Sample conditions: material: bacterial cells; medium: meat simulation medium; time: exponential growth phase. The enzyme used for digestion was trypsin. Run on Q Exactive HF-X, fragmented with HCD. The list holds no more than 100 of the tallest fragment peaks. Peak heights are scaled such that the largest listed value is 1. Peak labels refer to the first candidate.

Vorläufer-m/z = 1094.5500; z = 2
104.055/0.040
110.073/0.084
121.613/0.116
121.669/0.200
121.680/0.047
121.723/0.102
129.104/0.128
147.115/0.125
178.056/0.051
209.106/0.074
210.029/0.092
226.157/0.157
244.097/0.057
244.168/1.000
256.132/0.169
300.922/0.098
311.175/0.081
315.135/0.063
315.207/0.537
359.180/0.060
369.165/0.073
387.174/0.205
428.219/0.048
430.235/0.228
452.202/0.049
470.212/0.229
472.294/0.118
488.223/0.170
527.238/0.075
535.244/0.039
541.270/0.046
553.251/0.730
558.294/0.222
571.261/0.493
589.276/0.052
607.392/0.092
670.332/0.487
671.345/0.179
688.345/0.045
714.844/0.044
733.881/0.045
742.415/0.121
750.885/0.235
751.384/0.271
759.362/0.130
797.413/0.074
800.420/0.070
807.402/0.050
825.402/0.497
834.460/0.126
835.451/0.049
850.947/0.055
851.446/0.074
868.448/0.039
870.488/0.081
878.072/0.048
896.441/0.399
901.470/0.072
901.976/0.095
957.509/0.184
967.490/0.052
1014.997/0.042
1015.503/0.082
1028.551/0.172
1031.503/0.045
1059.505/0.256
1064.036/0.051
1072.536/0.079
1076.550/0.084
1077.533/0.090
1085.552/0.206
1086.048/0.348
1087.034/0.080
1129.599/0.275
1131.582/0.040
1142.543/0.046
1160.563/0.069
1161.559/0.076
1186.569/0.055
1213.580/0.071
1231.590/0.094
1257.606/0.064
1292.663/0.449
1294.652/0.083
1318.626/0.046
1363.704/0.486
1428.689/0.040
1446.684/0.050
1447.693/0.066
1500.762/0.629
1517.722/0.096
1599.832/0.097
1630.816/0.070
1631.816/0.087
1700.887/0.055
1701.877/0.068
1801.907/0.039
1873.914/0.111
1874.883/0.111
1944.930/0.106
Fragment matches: y1 (147.115); y2 (244.168); y3 (315.207); y4 (430.235); y5 (558.294); y7 (742.415); y9 (957.509); y10 (1028.551); y11 (1129.599); y12 (1292.663); y13 (1363.704); y14 (1500.762); y14^2+ (750.885); y15 (1599.832); y15^2+ (800.420); y16 (1700.887); y16^2+ (850.947); y17^2+ (901.470); b3 (256.132); b4 (387.174); b5 (488.223); b6 (589.276); b7 (688.345); b8 (825.402); b9 (896.441); b10 (1059.505); b11 (1160.563); b12 (1231.590); b13 (1318.626); b14 (1446.684); b15 (1517.722); b15^2+ (759.362); b16 (1630.816); b19 (1944.930); y1-H2O (129.104); y2-H2O (226.157); y5-NH3 (541.270); b4-H2O (369.165); b5-H2O (470.212); b6-H2O (571.261); b7-H2O (670.332); b11-H2O (1142.543); b12-H2O (1213.580); b14-H2O^2+ (714.844); a4 (359.180); a8 (797.413); a9 (868.448); precursor-H2O^2+ (1085.552); precursor-NH3^2+ (1086.048); HA internal (209.106); QD internal (244.097); QDA internal (315.135); ALQD internal (428.219); imm M (104.055); imm H (110.073); y14^2+ isotope (751.384); y16^2+ isotope (851.446); y17^2+ isotope (901.976); b11 isotope (1161.559); b14 isotope (1447.693); b16 isotope (1631.816); y16 isotope (1701.877)
Assignment: [Delta:H(2)C(2)]-AGTMTTVHAYTASQALQDAPK
Assignment confidence: uncertain, 60%
Runners-up: other [uncertain, 40%]
Measured neutral mass: 2187.085 Da